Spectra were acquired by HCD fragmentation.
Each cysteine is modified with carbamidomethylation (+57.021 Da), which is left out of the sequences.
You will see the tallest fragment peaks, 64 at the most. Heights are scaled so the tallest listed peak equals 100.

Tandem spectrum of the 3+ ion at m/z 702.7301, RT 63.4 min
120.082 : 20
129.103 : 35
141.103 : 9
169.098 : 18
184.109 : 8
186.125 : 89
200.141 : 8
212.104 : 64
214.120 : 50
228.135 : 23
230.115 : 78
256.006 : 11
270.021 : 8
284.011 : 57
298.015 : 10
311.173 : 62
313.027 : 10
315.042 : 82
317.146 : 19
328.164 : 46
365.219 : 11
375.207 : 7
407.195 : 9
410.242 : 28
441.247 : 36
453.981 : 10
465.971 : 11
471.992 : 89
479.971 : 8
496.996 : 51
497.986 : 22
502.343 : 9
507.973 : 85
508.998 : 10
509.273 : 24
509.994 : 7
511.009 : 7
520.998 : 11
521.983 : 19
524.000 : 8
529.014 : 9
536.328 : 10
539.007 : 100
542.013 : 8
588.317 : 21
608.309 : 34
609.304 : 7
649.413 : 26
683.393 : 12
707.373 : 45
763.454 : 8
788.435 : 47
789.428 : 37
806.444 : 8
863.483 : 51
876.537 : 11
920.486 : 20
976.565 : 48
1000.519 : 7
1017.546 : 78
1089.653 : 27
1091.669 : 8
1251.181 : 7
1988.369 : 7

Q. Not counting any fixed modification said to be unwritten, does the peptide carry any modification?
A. No modifications to list.

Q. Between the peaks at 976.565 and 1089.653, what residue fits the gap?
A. Delta = 113.088; match: leucine or isoleucine (L/I) (residue mass 113.084).

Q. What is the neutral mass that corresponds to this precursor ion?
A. By the relation M = (m/z − 1.00728) × 3, M is 2105.168 Da.

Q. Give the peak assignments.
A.
186.125  a2
230.115  y2
1017.546  y9
212.104  y2-H2O
311.173  internal-PNV
863.483  b7
214.120  b2
976.565  b8
788.435  y7-H2O
328.164  b3
707.373  y6
789.428  y7-NH3
441.247  b4
608.309  y5
410.242  internal-PNVV
1089.653  b9
509.273  y9++
228.135  internal-NI
588.317  b5
920.486  y8
120.082  imm. F
317.146  y3
536.328  b9-H2O++
502.343  internal-KFII
200.141  internal-NI-CO
806.444  y7
375.207  internal-NIF
1000.519  y9-NH3

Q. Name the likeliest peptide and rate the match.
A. NVNIFKFIIPNVVKYSPN 99%

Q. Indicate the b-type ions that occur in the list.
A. b2, b3, b4, b5, b7, b8 and b9.

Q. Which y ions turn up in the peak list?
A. y2, y3, y5, y6, y7, y8 and y9.

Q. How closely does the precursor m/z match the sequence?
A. The error is +0.5 ppm, given a calculated m/z of 702.7297.

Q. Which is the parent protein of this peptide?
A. L-lactate dehydrogenase A chain (LDHA, P00338), residues 113 to 130.